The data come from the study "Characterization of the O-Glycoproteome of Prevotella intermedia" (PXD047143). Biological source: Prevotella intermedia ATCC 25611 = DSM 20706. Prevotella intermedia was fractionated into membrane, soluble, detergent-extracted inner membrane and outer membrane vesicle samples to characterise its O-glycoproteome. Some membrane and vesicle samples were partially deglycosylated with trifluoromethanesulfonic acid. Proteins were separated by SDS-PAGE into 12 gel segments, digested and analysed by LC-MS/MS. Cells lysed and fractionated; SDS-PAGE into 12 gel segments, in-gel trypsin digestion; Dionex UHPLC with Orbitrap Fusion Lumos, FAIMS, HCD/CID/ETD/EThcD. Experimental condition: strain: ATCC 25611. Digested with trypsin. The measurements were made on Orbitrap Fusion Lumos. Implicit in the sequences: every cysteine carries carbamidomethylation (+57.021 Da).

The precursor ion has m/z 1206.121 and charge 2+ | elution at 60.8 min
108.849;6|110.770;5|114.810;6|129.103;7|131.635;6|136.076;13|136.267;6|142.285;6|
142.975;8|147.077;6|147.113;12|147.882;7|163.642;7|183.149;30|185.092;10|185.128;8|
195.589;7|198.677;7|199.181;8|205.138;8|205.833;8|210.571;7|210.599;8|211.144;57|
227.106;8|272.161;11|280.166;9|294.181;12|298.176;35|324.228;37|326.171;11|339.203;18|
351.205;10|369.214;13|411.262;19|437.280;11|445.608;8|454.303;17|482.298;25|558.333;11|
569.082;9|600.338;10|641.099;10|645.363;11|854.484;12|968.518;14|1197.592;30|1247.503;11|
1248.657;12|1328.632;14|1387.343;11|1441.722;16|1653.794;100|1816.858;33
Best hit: AISPLIYPDLMNDNGFATALFK
Reliability: almost certain, 99%
Not ruled out: none found
Elemental formula: C112H171N25O32S; Theoretical neutral mass: 2410.2243 Da; Explained intensity: 69%; Bonds covered: 13 of 21; Observed mass: 2410.227 Da
Matched peaks:
108.849;6 = ?|110.770;5 = ?|114.810;6 = ?|129.103;7 = y1-H2O|131.635;6 = ?|136.076;13 = Y immonium|136.267;6 = ?|142.285;6 = ?|
142.975;8 = ?|147.077;6 = ?|147.113;12 = y1|147.882;7 = ?|163.642;7 = ?|183.149;30 = int PL-CO|185.092;10 = int SP|185.128;8 = b2|
195.589;7 = ?|198.677;7 = ?|199.181;8 = ?|205.138;8 = ?|205.833;8 = ?|210.571;7 = ?|210.599;8 = ?|211.144;57 = int PL|
227.106;8 = ?|272.161;11 = b3|280.166;9 = int ISP-H2O|294.181;12 = y2|298.176;35 = int ISP|324.228;37 = int PLI|326.171;11 = int PDL|339.203;18 = ?|
351.205;10 = b4-H2O|369.214;13 = b4|411.262;19 = int ISPL|437.280;11 = ?|445.608;8 = ?|454.303;17 = a5|482.298;25 = b5|558.333;11 = ?|
569.082;9 = ?|600.338;10 = ?|641.099;10 = ?|645.363;11 = ?|854.484;12 = y8|968.518;14 = y9|1197.592;30 = y11|1247.503;11 = ?|
1248.657;12 = ?|1328.632;14 = y12|1387.343;11 = ?|1441.722;16 = y13|1653.794;100 = y15|1816.858;33 = y16